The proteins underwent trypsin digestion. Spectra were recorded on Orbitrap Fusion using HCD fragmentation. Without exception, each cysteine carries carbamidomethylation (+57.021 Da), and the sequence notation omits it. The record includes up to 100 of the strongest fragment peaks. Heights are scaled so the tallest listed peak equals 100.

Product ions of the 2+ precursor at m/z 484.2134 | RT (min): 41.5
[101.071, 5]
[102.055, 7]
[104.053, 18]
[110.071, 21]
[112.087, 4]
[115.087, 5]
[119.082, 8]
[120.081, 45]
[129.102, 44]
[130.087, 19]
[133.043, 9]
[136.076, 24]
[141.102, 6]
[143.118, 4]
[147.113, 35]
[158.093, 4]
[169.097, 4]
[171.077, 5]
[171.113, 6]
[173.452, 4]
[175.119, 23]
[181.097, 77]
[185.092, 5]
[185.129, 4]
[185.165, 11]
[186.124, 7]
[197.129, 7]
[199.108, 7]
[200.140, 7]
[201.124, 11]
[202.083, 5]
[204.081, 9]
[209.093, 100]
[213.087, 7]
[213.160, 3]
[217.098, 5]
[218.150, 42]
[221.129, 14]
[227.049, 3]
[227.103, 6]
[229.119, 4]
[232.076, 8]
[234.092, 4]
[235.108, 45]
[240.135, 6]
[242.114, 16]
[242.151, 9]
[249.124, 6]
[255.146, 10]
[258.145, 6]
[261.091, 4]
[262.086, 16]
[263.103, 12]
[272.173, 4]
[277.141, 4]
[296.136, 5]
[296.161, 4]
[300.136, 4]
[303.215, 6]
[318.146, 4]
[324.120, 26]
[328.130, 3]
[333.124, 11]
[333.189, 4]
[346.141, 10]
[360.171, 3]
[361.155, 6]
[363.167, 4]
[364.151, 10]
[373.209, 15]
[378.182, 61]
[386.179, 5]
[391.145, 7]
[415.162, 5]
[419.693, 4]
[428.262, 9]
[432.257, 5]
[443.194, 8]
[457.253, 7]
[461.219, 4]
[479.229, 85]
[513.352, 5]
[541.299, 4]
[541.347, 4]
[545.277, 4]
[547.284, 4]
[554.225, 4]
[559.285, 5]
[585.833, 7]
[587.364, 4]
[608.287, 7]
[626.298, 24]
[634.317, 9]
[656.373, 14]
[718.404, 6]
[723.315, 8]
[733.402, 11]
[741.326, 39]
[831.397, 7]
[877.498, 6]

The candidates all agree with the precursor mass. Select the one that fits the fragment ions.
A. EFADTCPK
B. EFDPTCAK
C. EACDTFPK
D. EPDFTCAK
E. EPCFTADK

Candidate D: EPDFTCAK. Matched b and y fragment ions: 2 for A, 5 for B, 2 for C, 8 for D and 4 for E.

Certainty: confident
Labelled peaks: 102.06 a1, 120.08 imm. F, 129.10 y1-H2O, 130.09 y1-NH3, 133.04 imm. C(cam), 147.11 y1, 185.09 internal-PD-CO, 199.11 a2, 200.14 y2-H2O, 201.12 y2-NH3, 204.08 internal-CA-CO, 209.09 b2-H2O, 213.09 internal-PD, 218.15 y2, 221.13 internal-FT-CO, 227.10 b2, 232.08 internal-CA, 234.09 internal-TC-CO, 235.11 internal-DF-CO, 249.12 internal-FT, 262.09 internal-TC, 263.10 internal-DF, 324.12 b3-H2O, 333.12 internal-TCA, 346.14 internal-DFT-H2O, 360.17 y3-H2O, 361.16 y3-NH3, 364.15 internal-DFT, 378.18 y3, 419.69 y7^2, 461.22 y4-H2O, 479.23 y4, 608.29 y5-H2O, 626.30 y5, 723.32 y6-H2O, 741.33 y6
Likely also present: RLASLDYSDEKR, charge 3, m/z 484.92; its peaks: 175.12 y1, 303.22 y2, 428.26 b4, 432.26 y3, 541.35 b5, 547.28 y4, 634.32 y5, 656.37 b6